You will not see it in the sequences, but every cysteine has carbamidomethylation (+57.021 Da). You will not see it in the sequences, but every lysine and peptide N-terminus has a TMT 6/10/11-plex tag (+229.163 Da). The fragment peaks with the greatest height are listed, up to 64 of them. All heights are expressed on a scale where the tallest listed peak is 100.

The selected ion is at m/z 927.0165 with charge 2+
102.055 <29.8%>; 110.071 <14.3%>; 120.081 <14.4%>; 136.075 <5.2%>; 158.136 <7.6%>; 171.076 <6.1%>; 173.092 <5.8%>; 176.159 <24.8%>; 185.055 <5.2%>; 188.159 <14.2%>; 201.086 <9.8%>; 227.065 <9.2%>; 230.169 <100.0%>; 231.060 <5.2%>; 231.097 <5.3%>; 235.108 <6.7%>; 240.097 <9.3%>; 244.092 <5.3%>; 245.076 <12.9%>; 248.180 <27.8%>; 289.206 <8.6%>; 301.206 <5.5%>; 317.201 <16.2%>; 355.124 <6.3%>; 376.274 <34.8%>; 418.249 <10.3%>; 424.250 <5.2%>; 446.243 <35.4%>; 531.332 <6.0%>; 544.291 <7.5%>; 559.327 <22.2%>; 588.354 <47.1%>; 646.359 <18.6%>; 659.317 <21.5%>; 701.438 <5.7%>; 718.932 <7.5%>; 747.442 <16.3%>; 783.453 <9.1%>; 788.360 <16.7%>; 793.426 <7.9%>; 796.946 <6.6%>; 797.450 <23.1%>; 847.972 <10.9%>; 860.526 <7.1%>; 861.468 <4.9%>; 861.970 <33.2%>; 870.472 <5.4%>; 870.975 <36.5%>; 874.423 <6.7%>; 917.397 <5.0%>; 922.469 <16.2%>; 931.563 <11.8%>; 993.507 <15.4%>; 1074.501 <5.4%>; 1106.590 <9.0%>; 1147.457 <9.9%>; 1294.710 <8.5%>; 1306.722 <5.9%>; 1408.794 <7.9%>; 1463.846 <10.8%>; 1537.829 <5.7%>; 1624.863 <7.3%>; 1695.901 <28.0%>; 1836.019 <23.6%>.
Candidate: SELSFEALKEEL, very strong
Formula: C78[13C]8H139N15[15N]2O27 | Precursor error: -2.7 ppm | Explained intensity: 40% | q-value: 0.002 | Protein match: ADF-H domain-containing protein (NEMVEDRAFT_v1g236923, A7S4X7) | Organism: Nematostella vectensis | Measured neutral mass: 1852.018 Da | Termini: one end was not made by the enzyme | Order taken from the database: none
Peak assignments: intact tag at 230.169; b2 at 446.243; imm E at 102.055; b3 at 559.327; b4 at 646.359; y4 at 747.442; b1 at 317.201; b6 at 922.469; b7 at 993.507; imm F at 120.081; y6 at 931.563; b9 at 1463.846; a2 at 418.249; b8 at 1106.590; a1 at 289.206; y9 at 1294.710; b5 at 793.426; y5 at 860.526; b10 2+ at 796.946; a3 at 531.332; b11 2+ at 861.468

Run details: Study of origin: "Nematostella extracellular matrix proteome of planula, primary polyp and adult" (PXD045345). The sample was obtained from Nematostella vectensis. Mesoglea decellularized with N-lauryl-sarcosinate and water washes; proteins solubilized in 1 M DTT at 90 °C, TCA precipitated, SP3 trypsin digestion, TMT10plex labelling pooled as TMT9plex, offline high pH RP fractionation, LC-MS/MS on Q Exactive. Recorded for this sample: material: decellularized mesoglea (extracellular matrix). The protease used was trypsin. Source instrument: Q Exactive.